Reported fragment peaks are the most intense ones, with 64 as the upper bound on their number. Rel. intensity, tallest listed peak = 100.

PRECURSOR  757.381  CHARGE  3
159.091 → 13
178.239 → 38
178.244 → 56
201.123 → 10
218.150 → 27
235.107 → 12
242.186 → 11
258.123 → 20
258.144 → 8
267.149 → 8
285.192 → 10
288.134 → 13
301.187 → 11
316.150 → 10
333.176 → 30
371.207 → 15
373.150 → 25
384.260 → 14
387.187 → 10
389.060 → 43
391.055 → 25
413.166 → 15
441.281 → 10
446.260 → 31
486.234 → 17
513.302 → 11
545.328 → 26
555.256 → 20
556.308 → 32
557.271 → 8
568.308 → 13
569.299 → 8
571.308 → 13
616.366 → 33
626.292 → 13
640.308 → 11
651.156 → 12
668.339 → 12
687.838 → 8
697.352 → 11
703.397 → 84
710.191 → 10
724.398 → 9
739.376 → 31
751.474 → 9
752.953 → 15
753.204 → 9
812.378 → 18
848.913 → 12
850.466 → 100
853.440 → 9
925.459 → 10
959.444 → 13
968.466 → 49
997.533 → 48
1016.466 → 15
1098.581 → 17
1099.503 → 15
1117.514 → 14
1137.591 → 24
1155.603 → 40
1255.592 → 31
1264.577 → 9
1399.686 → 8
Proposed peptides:
- (+43.01)-IKVGDPAEDFGTFFSAVIDAK, medium, 70%
- IK(+43.01)VGDPAEDFGTFFSAVIDAK, very low, 10%
Same sequence; the site is what is uncertain.
Peak assignments, taking the likeliest candidate: y2-NH3 = 201.123, y2 = 218.150, FS internal = 235.107, SAV internal = 258.144, b2 = 285.192, y3-NH3 = 316.150, y3 = 333.176, b3 = 384.260, DPAE internal = 413.166, b4 = 441.281, y4 = 446.260, y5 = 545.328, b5 = 556.308, y11-H2O++ = 569.299, y6 = 616.366, y7 = 703.397, b7 = 724.398, y16-H2O++ = 848.913, y8 = 850.466, b8 = 853.440, b9 = 968.466, y9 = 997.533, y10 = 1098.581, y11-H2O = 1137.591, y11 = 1155.603, b12-H2O = 1255.592, y13-H2O = 1399.686

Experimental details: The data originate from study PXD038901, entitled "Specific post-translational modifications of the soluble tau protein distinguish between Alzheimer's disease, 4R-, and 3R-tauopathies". Origin (species): Homo sapiens. The sample: material: post mortem brain cortex. Proteins were subjected to digestion with trypsin. Spectra were acquired by HCD fragmentation; the instrument was Orbitrap Fusion Lumos.